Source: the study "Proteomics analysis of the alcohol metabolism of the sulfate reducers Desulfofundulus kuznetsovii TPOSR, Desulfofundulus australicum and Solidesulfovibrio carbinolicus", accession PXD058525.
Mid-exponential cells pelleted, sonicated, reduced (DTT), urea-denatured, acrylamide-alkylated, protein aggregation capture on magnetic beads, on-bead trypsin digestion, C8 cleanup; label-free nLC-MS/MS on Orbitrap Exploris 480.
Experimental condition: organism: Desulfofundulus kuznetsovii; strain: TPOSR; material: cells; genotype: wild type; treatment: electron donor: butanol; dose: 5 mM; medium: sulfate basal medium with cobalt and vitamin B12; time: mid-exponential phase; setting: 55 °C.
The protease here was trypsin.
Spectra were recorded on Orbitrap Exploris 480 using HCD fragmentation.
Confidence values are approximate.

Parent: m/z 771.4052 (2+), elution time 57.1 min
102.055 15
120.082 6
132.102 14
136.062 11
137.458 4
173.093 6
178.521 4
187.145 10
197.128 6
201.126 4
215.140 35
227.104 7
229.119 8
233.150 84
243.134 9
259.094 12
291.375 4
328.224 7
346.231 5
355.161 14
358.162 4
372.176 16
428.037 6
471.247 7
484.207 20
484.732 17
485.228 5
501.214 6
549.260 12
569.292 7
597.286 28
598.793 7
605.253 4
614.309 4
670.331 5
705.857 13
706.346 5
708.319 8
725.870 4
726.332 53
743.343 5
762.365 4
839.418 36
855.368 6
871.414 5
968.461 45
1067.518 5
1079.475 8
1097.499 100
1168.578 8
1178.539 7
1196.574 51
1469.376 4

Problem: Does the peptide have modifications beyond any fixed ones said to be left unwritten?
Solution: No, nothing to report.

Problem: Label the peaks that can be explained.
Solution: 132.102 = y1 +L; 233.150 = y2 +T; 346.231 = y3 +I; 227.104 = b2 +PE; 355.161 = b3 +Q; 484.207 = b4 +E; 597.286 = b5 +L; 726.332 = b6 +E; 839.418 = b7 +L; 968.461 = b8 +E; 1097.499 = b9 +E; 1196.574 = b10 +V; 215.140 = y2-18; 328.224 = y3-18; 708.319 = b6-18; 569.292 = a5; 1168.578 = a10; 201.126 = internal EV-28; 229.119 = internal EV; 243.134 = internal EL; 259.094 = internal EE; 358.162 = internal EEV; 372.176 = internal ELE; 471.247 = internal LEEV; 102.055 = imm(E)

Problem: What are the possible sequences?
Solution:
1. PEQELELEEVITL [99%]

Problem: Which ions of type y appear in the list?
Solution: y1, y2 and y3.

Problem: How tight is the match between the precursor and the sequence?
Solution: That is an error of +5.6 ppm, since the calculated m/z is 771.4009.